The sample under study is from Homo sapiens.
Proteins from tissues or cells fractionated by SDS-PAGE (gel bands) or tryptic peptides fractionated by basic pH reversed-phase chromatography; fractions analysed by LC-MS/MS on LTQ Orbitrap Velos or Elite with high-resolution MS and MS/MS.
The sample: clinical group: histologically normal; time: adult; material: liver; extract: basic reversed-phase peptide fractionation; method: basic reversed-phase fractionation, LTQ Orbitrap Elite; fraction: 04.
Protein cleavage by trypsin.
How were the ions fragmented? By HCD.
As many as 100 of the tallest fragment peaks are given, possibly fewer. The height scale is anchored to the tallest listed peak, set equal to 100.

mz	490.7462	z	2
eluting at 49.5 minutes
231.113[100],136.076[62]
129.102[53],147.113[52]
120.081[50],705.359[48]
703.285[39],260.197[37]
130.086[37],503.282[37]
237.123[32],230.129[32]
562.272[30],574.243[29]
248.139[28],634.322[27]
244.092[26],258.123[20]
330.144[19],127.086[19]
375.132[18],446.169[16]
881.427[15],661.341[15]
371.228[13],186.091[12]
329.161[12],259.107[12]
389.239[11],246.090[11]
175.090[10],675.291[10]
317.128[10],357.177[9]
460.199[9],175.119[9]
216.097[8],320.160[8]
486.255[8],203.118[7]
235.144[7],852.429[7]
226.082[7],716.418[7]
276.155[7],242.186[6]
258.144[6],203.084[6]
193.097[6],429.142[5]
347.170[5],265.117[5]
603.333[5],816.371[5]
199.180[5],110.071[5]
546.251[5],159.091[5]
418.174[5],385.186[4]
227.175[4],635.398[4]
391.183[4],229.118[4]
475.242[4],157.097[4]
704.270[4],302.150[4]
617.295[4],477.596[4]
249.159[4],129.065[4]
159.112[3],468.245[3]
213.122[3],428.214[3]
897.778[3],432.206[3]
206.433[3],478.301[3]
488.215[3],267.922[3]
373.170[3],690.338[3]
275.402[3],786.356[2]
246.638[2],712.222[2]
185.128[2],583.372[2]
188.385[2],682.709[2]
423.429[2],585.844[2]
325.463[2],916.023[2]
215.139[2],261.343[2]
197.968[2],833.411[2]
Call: no peptide assigned
Measured neutral mass: 979.478 Da